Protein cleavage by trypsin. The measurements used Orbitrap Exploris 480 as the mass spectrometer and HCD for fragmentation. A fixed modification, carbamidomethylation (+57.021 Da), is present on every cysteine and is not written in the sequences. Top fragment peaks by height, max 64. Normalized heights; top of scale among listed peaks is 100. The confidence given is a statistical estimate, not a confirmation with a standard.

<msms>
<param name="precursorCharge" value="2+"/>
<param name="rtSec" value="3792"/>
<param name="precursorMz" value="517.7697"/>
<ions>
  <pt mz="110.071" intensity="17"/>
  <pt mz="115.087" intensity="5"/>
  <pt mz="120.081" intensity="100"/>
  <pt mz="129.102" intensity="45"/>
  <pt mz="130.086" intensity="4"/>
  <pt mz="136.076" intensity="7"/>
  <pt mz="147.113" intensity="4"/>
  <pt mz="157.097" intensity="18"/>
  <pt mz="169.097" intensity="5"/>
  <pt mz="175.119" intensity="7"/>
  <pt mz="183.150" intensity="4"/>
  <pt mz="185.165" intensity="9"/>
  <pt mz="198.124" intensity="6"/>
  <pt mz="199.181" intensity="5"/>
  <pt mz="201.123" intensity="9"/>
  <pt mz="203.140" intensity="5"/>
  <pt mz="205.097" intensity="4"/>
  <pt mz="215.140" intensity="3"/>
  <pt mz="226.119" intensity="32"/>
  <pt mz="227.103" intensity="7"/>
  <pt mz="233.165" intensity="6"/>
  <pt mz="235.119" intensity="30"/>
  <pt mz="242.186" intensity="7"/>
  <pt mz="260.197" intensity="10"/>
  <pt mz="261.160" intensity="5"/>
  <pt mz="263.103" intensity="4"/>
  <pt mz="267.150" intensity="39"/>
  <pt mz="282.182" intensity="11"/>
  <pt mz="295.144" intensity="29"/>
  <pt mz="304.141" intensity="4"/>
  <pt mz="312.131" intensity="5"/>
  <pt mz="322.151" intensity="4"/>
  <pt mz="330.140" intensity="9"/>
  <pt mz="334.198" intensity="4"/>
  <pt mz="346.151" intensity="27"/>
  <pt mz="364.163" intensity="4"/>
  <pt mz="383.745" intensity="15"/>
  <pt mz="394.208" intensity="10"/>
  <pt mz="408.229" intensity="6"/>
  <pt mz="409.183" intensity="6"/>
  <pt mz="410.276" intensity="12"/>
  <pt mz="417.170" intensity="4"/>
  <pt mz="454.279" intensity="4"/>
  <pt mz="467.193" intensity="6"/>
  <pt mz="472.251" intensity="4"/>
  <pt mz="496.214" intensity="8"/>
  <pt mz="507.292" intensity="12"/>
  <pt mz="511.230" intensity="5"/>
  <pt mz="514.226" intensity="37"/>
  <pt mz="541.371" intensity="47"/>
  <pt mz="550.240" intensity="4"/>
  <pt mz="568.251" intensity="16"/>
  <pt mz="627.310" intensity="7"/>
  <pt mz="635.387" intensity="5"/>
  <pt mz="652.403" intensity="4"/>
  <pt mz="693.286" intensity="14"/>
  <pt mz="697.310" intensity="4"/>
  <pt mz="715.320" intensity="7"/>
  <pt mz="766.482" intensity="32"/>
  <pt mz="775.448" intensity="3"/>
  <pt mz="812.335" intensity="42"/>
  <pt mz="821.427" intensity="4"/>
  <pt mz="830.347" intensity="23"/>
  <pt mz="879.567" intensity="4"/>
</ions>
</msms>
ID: FFLIPSHSS
Confidence in the match: 99%
PTMs: none
Elemental formula: C50H71N11O13
Monoisotopic mass: 1033.5233 Da
Error: +1.5 ppm
Share of listed intensity explained: 33%
Bond coverage: 5 of 8
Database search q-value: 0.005
Residues whose order the peaks leave open: H7-S9
Fragment annotation: {"y3": 330.140, "y4": 417.170, "y5": 514.226, "y6": 627.310, "b2": 295.144, "b3": 408.229, "y3-H2O": 312.131, "y5-H2O": 496.214, "a2": 267.150, "int(PSH-H2O)": 304.141, "int(PSH)": 322.151, "int(PSHS)": 409.183, "imm(H)": 110.071, "imm(F)": 120.081}